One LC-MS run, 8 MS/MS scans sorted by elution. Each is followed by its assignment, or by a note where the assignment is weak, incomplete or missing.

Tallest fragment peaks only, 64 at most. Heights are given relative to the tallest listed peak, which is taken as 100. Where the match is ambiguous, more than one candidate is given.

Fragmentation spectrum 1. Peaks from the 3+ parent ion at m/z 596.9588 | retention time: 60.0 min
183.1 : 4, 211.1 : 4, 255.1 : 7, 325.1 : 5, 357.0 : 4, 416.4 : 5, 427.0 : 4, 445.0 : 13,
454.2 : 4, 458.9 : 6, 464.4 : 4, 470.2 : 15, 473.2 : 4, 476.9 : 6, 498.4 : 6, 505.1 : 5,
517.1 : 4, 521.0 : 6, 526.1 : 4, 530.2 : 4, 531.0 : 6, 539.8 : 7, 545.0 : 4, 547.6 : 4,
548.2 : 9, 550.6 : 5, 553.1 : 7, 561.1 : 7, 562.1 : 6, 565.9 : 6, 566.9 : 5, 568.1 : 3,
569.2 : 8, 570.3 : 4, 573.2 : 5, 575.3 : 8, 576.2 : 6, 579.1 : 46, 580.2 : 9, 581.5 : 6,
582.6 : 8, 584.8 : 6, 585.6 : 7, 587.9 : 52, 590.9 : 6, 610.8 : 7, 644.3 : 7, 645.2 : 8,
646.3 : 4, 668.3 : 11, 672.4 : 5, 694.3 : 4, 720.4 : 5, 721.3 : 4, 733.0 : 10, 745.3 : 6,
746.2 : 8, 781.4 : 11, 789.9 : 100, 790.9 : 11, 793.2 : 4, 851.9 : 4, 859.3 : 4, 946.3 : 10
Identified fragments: 539.8 [y9++]; 575.3 [y10++ +A]; 610.8 [y11++ +A]; 668.3 [y12++ +D]; 733.0 [y13++ +E]; 789.9 [y14++ +N]; 211.1 [b2+ +(+26.02)-AI]; 325.1 [b3+ +N]; 569.2 [b5+ +ED]; 183.1 [a2+]; 570.3 [b5+ M+1]
Leading candidate: (+26.02)-AINEDAAGNYIHYGVR [very weak, 30%]; alternatively other [moderate, 70%]
Neutral mass: 1787.855 Da

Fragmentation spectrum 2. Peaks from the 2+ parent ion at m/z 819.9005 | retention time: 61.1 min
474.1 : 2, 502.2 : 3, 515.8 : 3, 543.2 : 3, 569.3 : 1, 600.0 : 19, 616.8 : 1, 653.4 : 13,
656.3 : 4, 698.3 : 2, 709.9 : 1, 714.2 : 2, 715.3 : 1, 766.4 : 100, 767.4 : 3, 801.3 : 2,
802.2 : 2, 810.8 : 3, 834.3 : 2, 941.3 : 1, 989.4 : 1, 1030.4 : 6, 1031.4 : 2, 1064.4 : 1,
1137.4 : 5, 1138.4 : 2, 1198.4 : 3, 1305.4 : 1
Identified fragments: 1137.4 [y10+]; 653.4 [y12++ +PA]; 502.2 [b5+]; 698.3 [b7+ +PV]; 810.8 [precursor-H2O++]; 1138.4 [y10+ M+1]
Leading candidate: YGLPAPVGYAC(+57.02)TTP(+15.99)R [very weak, 30%]; alternatively other [moderate, 70%]
Neutral mass: 1637.786 Da

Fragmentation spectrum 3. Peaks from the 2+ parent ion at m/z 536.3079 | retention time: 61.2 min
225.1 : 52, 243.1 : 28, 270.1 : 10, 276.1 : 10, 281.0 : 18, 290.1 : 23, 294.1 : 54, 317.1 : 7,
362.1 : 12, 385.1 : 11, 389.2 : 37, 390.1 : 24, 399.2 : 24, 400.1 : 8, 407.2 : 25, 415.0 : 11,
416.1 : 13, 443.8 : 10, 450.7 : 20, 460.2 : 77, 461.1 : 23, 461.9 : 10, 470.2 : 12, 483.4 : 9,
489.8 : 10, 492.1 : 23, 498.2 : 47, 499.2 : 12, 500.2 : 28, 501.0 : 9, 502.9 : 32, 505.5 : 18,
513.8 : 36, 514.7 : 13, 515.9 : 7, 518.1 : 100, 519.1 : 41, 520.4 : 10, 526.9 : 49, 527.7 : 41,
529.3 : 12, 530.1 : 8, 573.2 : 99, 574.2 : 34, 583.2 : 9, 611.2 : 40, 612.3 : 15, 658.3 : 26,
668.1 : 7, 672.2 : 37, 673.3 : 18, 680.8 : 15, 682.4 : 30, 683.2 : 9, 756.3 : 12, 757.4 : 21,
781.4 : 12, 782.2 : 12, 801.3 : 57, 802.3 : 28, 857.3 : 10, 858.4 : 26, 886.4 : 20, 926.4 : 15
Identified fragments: 290.1 [y2+ +DR]; 389.2 [y3+ +V]; 460.2 [y4+ +A]; 573.2 [y5+ +I]; 672.2 [y6+ +V]; 801.3 [y7+ +E]; 450.7 [y8++ +V]; 270.1 [b3+ +LGV]; 399.2 [b4+ +E]; 498.2 [b5+ +V]; 611.2 [b6+ +I]; 682.4 [b7+ +A]; 781.4 [b8+ +V]; 470.2 [a5+ or y9-H2O++]; 526.9 [precursor-H2O++]; 400.1 [b4+ M+1]; 461.1 [y4+ M+1]; 499.2 [b5+ M+1]; 574.2 [y5+ M+1]; 612.3 [b6+ M+1]; 673.3 [y6+ M+1]; 683.2 [b7+ M+1]; 802.3 [y7+ M+1]
Leading candidate: LGVEVIAVDR via the M+1 peak [strong, 85%]; alternatively other [very weak, 15%]
Formula: C47H83N13O15
Calculated monoisotopic mass: 1069.6132 Da
Taxon: Escherichia coli
Neutral mass: 1070.601 Da (M+1 peak)
Residues the ladder does not order: L1-G2, D9-R10

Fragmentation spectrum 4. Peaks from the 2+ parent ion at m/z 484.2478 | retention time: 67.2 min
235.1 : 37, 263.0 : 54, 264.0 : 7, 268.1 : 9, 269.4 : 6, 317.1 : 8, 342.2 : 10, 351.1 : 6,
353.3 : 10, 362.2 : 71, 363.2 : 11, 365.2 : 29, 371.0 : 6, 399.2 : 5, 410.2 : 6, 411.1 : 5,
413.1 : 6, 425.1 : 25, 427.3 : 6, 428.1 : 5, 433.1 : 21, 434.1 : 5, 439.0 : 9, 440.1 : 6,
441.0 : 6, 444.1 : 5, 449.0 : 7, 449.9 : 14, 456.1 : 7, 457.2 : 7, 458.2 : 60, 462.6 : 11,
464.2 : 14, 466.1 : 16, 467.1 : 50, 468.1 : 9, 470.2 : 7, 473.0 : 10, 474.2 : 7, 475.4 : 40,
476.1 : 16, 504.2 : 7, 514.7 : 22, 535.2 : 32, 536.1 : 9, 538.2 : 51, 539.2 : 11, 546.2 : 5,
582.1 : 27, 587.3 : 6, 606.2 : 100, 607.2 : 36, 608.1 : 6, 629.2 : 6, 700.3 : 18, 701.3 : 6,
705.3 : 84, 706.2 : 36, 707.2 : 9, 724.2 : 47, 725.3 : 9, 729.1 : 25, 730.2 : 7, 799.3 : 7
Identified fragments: 464.2 [y3+ +W(+31.99)VK]; 535.2 [y4+ +A]; 268.1 [y4++]; 606.2 [y5+ +A]; 705.3 [y6+ +V]; 353.3 [y6++]; 263.0 [b2+ +DF]; 362.2 [b3+ +V]; 433.1 [b4+ +A]; 504.2 [b5+ +A]; 235.1 [a2+]; 475.4 [precursor-H2O++]; 363.2 [b3+ M+1]; 434.1 [b4+ M+1]; 536.1 [y4+ M+1]; 607.2 [y5+ M+1]; 706.2 [y6+ M+1]
Leading candidate: DFVAAW(+31.99)VK [strong, 85%]; alternatively other [very weak, 15%]
Formula: C46H66N10O13
Calculated monoisotopic mass: 966.4811 Da
Taxon: Escherichia coli
Neutral mass: 966.481 Da
Residues the ladder does not order: D1-F2, W6-K8

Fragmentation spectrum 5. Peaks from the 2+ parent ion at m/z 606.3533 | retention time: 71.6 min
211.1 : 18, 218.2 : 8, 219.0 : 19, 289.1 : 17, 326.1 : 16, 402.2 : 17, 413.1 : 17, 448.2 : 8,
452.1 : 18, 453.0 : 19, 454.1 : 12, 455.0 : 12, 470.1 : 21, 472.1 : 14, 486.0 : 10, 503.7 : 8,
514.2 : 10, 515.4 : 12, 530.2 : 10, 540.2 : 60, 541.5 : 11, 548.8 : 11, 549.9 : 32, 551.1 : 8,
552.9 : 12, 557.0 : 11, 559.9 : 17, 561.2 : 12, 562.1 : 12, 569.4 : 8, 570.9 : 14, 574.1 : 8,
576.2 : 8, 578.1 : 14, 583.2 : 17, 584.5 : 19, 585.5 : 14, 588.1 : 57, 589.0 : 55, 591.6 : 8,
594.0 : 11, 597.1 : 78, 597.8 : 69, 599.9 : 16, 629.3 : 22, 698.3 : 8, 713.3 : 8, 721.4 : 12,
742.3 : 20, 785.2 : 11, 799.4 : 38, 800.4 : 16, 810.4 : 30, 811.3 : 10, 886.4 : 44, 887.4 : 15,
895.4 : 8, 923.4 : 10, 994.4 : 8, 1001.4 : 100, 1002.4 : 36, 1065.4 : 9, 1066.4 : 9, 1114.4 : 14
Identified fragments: 218.2 [y2+ +AK]; 289.1 [y3+ +A]; 402.2 [y4+ +I]; 515.4 [y5+ +I]; 629.3 [y6+ +N]; 742.3 [y7+ +L]; 799.4 [y8+ +G]; 886.4 [y9+ +S]; 1001.4 [y10+ +D]; 211.1 [b2+ +(+26.02)-LA]; 326.1 [b3+ +D]; 413.1 [b4+ +S]; 470.1 [b5+ +G]; 583.2 [b6+ +L]; 810.4 [b8+ +NI]; 923.4 [b9+ +I]; 994.4 [b10+ +A]; 1065.4 [b11+ +A]; 452.1 [b5-H2O+]; 895.4 [a9+]; 597.1 [precursor-H2O++]; 800.4 [y8+ M+1]; 811.3 [b8+ M+1]; 887.4 [y9+ M+1]; 1002.4 [y10+ M+1]
Leading candidate: (+26.02)-LADSGLNIIAAK [moderate, 80%]; alternatively other [very weak, 20%]
Neutral mass: 1210.692 Da

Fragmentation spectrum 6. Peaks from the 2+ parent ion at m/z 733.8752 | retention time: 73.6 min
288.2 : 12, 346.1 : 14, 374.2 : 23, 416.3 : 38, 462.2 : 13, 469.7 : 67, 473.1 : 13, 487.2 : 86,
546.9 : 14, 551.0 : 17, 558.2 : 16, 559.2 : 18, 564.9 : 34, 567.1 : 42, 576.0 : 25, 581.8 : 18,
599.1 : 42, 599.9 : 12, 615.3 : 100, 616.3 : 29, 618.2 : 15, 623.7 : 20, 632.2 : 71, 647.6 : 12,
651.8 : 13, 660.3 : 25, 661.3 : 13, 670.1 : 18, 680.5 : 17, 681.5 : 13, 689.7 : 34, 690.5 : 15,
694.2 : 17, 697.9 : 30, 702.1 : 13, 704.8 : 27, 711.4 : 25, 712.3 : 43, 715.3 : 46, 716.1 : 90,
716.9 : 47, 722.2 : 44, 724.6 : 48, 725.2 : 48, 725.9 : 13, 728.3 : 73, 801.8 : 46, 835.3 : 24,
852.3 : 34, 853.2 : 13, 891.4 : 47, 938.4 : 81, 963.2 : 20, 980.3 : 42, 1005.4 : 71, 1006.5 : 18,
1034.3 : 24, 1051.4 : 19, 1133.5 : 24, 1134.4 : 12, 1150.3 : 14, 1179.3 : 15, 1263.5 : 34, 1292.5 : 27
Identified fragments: 288.2 [y2+ +IR]; 416.3 [y3+ +Q]; 487.2 [y4+ +A]; 615.3 [y5+ +Q]; 728.3 [y6+ +L]; 891.4 [y7+ +Y]; 1005.4 [y8+ +N]; 1133.5 [y9+ +Q]; 623.7 [y10++ +L]; 462.2 [b4+]; 576.0 [b5+ +N]; 852.3 [b7+ +YL]; 980.3 [b8+ +Q]; 1051.4 [b9+ +A]; 1292.5 [b11+ +QI]; 558.2 [b5-H2O+]; 559.2 [b5-NH3+]; 722.2 [b6-NH3+]; 835.3 [b7-NH3+]; 1034.3 [b9-NH3+]; 724.6 [precursor-H2O++]; 616.3 [y5+ M+1]; 853.2 [b7+ M+1]; 1006.5 [y8+ M+1]; 1134.4 [y9+ M+1]
Leading candidate: M(+31.99)GLQNYLQAQIR [moderate, 80%]; alternatively other [very weak, 20%]
Neutral mass: 1465.736 Da

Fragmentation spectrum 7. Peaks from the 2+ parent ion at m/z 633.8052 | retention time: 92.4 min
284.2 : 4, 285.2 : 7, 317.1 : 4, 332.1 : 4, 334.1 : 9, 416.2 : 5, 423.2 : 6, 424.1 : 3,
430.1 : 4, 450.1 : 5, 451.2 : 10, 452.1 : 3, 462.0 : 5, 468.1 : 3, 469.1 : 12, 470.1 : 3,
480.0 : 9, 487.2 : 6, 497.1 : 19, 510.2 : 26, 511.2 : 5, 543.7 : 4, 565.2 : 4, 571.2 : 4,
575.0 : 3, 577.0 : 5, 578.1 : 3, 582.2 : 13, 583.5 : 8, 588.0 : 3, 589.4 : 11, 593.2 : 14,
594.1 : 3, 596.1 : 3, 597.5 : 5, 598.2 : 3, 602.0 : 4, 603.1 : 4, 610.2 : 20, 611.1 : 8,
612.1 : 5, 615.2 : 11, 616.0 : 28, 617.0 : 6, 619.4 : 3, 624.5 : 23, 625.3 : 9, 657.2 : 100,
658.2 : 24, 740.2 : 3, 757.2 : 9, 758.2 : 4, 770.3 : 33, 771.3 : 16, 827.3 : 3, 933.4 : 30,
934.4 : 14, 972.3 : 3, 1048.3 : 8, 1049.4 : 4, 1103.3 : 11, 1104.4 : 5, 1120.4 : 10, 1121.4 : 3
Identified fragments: 423.2 [y3+ +YIK]; 510.2 [y4+ +S]; 657.2 [y5+ +F]; 770.3 [y6+ +I]; 933.4 [y7+ +Y]; 1048.3 [y8+ +D]; 334.1 [b2+ +W(+31.99)D]; 497.1 [b3+ +Y]; 610.2 [b4+ +I]; 757.2 [b5+ +F]; 1120.4 [b8+ +SYI]; 480.0 [b3-NH3+]; 469.1 [a3+]; 582.2 [a4+]; 624.5 [precursor-H2O++]; 511.2 [y4+ M+1]; 611.1 [b4+ M+1]; 658.2 [y5+ M+1]; 758.2 [b5+ M+1]; 771.3 [y6+ M+1]; 934.4 [y7+ M+1]; 1049.4 [y8+ M+1]; 1121.4 [b8+ M+1]
Leading candidate: W(+31.99)DYIFSYIK [strong, 90%]
Formula: C63H83N11O17
Calculated monoisotopic mass: 1265.5968 Da
Taxon: Escherichia coli
Neutral mass: 1265.596 Da
Residues the ladder does not order: Y7-I8

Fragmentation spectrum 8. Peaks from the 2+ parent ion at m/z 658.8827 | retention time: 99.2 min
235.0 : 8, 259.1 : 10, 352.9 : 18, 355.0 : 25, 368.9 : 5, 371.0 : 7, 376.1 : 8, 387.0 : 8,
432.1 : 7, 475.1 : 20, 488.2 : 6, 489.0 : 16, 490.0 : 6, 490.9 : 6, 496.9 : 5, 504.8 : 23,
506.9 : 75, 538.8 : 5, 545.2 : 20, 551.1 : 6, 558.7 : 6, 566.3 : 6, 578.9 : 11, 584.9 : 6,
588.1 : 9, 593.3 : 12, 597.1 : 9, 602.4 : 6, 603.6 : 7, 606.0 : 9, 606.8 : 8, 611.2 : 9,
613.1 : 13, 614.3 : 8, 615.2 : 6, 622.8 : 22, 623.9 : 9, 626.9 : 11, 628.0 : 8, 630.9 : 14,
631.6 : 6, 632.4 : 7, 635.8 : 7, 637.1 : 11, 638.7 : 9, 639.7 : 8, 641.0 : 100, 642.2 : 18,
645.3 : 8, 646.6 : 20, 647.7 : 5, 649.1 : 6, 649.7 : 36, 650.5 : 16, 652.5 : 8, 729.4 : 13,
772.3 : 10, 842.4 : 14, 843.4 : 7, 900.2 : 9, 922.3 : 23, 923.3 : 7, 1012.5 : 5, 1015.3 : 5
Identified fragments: 488.2 [y4+]; 545.2 [y5+ +G]; 729.4 [y7+ +AL]; 842.4 [y8+ +I]; 506.9 [y10++ +AV]; 376.1 [b3+ +(+26.02)-YDA]; 475.1 [b4+ +V]; 588.1 [b5+ +I]; 772.3 [b7+ +AL]; 649.7 [precursor-H2O++]; 843.4 [y8+ M+1]
Leading candidate: (+26.02)-YDAVIALGTVIR [strong, 85%]; alternatively other [very weak, 15%]
Calculated monoisotopic mass: 1315.7500 Da
Taxon: Escherichia coli
Neutral mass: 1315.751 Da
Residues the ladder does not order: Y1-D2, A6-L7, T9-R12

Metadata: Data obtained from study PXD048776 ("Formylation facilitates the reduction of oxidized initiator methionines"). Material from Escherichia coli was analysed. Sample conditions: method: C18 nanoLC, Orbitrap Fusion Lumos, positive mode, DDA CID. The protease used was trypsin. Fragmented by CID. Low-resolution MS/MS; allow 0.5 m/z on fragment masses.